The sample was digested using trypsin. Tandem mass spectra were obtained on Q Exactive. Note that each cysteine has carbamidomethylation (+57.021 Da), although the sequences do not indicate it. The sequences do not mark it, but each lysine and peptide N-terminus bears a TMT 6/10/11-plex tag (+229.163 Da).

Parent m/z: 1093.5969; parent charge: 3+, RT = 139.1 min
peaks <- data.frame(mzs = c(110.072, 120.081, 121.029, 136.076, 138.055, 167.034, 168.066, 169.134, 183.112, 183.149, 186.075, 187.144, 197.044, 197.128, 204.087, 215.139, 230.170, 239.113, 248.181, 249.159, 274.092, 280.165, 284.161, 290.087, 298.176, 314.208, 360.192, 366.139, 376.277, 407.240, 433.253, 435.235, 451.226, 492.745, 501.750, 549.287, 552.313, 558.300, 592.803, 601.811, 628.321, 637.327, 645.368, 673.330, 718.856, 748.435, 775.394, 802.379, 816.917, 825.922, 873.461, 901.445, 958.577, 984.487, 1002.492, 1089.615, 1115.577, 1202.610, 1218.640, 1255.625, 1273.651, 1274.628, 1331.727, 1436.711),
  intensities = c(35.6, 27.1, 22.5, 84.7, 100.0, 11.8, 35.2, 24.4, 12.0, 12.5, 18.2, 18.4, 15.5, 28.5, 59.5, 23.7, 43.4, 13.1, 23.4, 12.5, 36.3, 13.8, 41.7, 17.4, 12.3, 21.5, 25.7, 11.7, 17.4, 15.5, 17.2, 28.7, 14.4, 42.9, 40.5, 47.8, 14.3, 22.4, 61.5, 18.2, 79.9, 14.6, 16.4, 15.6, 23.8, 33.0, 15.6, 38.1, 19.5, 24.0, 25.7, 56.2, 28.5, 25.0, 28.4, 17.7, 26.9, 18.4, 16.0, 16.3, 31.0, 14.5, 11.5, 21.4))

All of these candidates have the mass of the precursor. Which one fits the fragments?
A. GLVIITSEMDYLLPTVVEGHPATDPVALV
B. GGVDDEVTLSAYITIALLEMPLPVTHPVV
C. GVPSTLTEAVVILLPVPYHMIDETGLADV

Best fit: B

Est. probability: 98%
Annotation:
| m/z | ion |
|---|---|
| 136.076 | Imm-Y |
| 901.445 | b7 |
| 230.170 | intact tag |
| 802.379 | b6 |
| 110.072 | Imm-H |
| 748.435 | y7 |
| 1273.651 | b11 |
| 435.235 | internal PVTH |
| 958.577 | y9 |
| 1002.492 | b8 |
| 1115.577 | b9 |
| 984.487 | b8-H2O |
| 558.300 | b4 |
| 314.208 | y3 |
| 1436.711 | b12 |
| 1202.610 | b10 |
| 1089.615 | y10 |
| 433.253 | y4-H2O |
| 645.368 | internal PLPVTH |
| 1255.625 | b11-H2O |
| 1218.640 | y11 |
| 673.330 | b5 |
| 552.313 | y5 |
| 280.165 | internal PVT-H2O |
| 298.176 | internal PVT |
| 1331.727 | y12 |